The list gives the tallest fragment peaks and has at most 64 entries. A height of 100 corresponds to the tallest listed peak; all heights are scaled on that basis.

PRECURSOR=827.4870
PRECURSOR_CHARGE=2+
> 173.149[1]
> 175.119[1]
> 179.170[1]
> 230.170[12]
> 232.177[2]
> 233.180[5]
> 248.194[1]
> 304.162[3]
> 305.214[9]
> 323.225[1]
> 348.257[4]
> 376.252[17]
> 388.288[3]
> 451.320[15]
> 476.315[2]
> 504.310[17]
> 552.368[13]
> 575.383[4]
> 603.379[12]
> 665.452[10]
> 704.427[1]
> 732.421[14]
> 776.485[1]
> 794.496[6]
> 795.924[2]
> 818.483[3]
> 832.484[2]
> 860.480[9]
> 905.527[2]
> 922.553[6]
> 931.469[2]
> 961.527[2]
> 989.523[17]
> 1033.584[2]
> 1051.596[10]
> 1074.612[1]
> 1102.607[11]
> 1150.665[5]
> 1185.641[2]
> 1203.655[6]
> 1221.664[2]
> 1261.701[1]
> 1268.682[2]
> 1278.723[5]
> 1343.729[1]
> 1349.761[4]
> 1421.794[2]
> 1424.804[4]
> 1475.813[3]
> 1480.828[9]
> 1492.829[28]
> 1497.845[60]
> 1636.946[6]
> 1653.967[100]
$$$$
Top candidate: [TMTpro]-AQVEQELTK[TMTpro] [secure, 99%]
Formula: C60[13C]14H126N14[15N]4O23 | Theoretical neutral mass: 1652.9594 Da | Intensity explained: 67% | Bonds covered: 8 of 8 | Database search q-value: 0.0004 | Species: Python bivittatus | Neutral mass: 1652.959 Da
Peak labels: 451.320 y1+; 552.368 y2+; 665.452 y3+; 794.496 y4+; 922.553 y5+; 1051.596 y6+; 1150.665 y7+; 1278.723 y8+; 376.252 b1+; 504.310 b2+; 603.379 b3+; 732.421 b4+; 860.480 b5+; 989.523 b6+; 1102.607 b7+; 1203.655 b8+; 776.485 y4-H2O+; 905.527 y5-NH3+; 1033.584 y6-H2O+; 1261.701 y8-NH3+; 1185.641 b8-H2O+; 348.257 a1+; 476.315 a2+; 575.383 a3+; 704.427 a4+; 832.484 a5+; 961.527 a6+; 1074.612 a7+; 818.483 precursor-H2O++; 1653.967 precursor+; 305.214 tag ion

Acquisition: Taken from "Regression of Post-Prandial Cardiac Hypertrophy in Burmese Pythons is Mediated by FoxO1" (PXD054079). The material is from Python bivittatus. Sample details: material: heart ventricle tissue; mixed: pooled feeding timepoints (TMT multiplex). The sample was digested using trypsin. Instrument | Q Exactive HF-X. Multiply charged fragments may be listed at their singly charged m/z, since the data were charge-deconvoluted.